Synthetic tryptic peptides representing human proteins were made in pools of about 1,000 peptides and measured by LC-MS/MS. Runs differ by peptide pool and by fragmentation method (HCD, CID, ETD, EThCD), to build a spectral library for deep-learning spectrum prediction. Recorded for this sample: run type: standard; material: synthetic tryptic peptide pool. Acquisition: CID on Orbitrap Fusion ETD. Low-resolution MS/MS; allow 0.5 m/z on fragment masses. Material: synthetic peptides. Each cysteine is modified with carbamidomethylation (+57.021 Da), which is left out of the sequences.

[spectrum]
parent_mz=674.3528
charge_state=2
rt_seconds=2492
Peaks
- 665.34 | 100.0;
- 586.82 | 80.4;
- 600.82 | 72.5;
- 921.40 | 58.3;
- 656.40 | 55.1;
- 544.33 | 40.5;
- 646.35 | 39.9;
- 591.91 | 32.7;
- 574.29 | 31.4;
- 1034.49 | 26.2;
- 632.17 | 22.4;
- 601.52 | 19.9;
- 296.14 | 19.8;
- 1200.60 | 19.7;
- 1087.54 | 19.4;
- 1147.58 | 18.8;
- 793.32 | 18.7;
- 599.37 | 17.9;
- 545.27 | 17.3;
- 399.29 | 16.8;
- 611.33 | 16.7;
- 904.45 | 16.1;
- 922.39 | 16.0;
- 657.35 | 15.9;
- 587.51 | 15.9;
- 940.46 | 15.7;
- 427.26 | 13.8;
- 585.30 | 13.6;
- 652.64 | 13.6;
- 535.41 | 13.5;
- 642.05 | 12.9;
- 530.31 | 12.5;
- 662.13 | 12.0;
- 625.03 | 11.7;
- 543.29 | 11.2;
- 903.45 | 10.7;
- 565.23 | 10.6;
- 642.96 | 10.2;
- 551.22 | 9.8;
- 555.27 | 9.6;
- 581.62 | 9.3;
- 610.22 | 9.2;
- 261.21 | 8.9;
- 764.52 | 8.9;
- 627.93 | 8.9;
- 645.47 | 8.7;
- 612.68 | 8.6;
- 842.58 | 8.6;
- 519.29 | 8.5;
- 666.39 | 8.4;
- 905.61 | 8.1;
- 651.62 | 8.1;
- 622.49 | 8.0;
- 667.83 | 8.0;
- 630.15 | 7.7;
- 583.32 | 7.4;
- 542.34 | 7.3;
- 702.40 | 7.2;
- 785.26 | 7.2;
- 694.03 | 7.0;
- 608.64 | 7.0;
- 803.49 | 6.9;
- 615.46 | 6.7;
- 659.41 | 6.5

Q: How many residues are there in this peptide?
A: Residues: 11.

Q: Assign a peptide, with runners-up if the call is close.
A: VTLIQM[+15.9949]THFLE [0.99]

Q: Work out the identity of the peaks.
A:
- 261.21: y2
- 296.14: b3-H2O
- 399.29: a4
- 427.26: b4
- 544.33: b9^2
- 545.27: y4
- 555.27: b5
- 574.29: y9^2
- 600.82: b10^2
- 625.03: y10^2
- 646.35: y5
- 665.34: precursor-H2O^2
- 702.40: b6
- 785.26: b7-H2O
- 793.32: y6
- 803.49: b7
- 921.40: y7
- 922.39: y7 M+1
- 940.46: b8
- 1034.49: y8
- 1087.54: b9
- 1147.58: y9
- 1200.60: b10